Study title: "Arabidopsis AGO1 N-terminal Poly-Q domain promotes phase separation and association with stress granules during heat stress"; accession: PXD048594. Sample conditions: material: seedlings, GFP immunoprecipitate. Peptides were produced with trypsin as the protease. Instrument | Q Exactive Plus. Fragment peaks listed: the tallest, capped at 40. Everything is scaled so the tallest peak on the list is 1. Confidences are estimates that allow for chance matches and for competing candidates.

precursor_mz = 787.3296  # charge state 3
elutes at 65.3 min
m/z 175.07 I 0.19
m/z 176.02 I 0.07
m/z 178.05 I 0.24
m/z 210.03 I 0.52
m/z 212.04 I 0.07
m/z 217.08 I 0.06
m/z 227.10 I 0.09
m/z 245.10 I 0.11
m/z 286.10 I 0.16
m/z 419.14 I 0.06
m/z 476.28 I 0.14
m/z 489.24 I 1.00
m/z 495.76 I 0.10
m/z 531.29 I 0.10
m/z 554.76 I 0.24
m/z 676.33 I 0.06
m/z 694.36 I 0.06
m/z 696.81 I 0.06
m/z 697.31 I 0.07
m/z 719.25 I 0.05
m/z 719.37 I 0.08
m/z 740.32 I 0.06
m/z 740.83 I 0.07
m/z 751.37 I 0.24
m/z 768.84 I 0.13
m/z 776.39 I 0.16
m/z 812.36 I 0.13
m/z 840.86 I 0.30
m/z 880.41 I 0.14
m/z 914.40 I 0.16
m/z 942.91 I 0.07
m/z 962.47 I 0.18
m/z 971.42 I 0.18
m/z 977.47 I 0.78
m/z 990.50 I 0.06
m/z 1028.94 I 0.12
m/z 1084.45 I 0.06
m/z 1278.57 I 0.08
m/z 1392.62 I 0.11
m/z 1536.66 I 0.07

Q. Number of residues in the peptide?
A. Length: 26 residues.

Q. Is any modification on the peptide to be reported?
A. Negative.

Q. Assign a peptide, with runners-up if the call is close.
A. SSEDGGFGSGSGGGGSDWGNESGGKK
Probability correct: 0.99

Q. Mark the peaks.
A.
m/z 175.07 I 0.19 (b2)
m/z 176.02 I 0.07 (none)
m/z 178.05 I 0.24 (none)
m/z 210.03 I 0.52 (none)
m/z 212.04 I 0.07 (none)
m/z 217.08 I 0.06 (none)
m/z 227.10 I 0.09 (none)
m/z 245.10 I 0.11 (none)
m/z 286.10 I 0.16 (b3-H2O)
m/z 419.14 I 0.06 (b4)
m/z 476.28 I 0.14 (y5)
m/z 489.24 I 1.00 (none)
m/z 495.76 I 0.10 (none)
m/z 531.29 I 0.10 (none)
m/z 554.76 I 0.24 (none)
m/z 676.33 I 0.06 (none)
m/z 694.36 I 0.06 (none)
m/z 696.81 I 0.06 (y15^2)
m/z 697.31 I 0.07 (none)
m/z 719.25 I 0.05 (none)
m/z 719.37 I 0.08 (y7)
m/z 740.32 I 0.06 (y16^2)
m/z 740.83 I 0.07 (y16^2+i)
m/z 751.37 I 0.24 (none)
m/z 768.84 I 0.13 (y17^2)
m/z 776.39 I 0.16 (y8)
m/z 812.36 I 0.13 (y18^2)
m/z 840.86 I 0.30 (y19^2)
m/z 880.41 I 0.14 (none)
m/z 914.40 I 0.16 (y20^2)
m/z 942.91 I 0.07 (y21^2)
m/z 962.47 I 0.18 (y9)
m/z 971.42 I 0.18 (y22^2)
m/z 977.47 I 0.78 (none)
m/z 990.50 I 0.06 (none)
m/z 1028.94 I 0.12 (y23^2)
m/z 1084.45 I 0.06 (y24-H2O^2)
m/z 1278.57 I 0.08 (y13)
m/z 1392.62 I 0.11 (y15)
m/z 1536.66 I 0.07 (y17)

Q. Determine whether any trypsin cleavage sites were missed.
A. 1 left uncut: after K25.

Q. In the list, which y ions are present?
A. y5, y7, y8, y9, y13, y15, y16, y17, y18, y19, y20, y21, y22 and y23.